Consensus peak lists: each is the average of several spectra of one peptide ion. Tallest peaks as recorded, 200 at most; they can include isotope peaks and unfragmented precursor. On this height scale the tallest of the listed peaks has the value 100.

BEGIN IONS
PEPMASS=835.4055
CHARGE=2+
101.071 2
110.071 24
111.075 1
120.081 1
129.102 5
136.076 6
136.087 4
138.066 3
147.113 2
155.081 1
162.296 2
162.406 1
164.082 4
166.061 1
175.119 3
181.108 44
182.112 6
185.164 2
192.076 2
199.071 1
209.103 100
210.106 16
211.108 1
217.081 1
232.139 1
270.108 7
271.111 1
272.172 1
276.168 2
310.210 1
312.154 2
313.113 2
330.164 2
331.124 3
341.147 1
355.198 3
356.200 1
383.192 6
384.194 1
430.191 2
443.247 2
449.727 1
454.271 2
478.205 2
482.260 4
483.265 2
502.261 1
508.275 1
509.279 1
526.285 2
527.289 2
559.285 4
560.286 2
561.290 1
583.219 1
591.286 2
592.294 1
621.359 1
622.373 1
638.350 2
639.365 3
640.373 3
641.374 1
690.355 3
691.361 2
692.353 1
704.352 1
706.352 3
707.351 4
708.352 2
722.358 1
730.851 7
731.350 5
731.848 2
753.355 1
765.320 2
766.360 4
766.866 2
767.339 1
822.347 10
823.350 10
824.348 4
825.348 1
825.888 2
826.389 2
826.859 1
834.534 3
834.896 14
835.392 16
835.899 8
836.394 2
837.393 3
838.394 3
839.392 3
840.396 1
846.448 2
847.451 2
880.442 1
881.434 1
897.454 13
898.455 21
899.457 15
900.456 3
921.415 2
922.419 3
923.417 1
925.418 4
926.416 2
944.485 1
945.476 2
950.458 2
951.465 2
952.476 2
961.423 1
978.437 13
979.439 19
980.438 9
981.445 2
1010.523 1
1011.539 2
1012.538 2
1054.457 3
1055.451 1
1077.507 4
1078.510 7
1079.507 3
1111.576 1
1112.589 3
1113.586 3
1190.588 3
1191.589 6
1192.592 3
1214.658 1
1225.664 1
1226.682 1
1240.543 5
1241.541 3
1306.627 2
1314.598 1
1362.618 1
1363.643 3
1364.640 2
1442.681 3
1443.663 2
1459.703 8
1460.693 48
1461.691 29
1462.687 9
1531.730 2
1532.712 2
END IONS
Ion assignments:
147.113	y1 +K
767.339	y7
209.103	b2 +HA
478.205	b5 +PGD
591.286	b6 +L
690.355	b7 +V
846.448	b9 +GV
129.102	y1-H2O
722.358	y15-H2O++
753.355	b16-H2O++
181.108	a2
835.392	precursor++
270.108	int(PGD)
341.147	int(APGD)
383.192	int(PGDL)
482.260	int(PGDLV)
110.071	imm. H
111.075	imm. H isotope
182.112	a2 isotope
210.106	b2 isotope
211.108	b2 2nd isotope
271.111	int(PGD) isotope
384.194	int(PGDL) isotope
483.265	int(PGDLV) isotope
592.294	b6 isotope
691.361	b7 isotope
692.353	b7 2nd isotope
835.899	precursor++ isotope
836.394	precursor++ 2nd isotope
Candidate: HAPGDLVGVGCIVDSCK 99%
Chemical formula: C70H116N20O23S2
Theoretical neutral mass: 1668.7964 Da
Residues the ladder does not order: H1-A2, P3-D5, G8-V9, C11-C16

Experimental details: The sample originates from Escherichia coli. How were the ions fragmented? By HCD.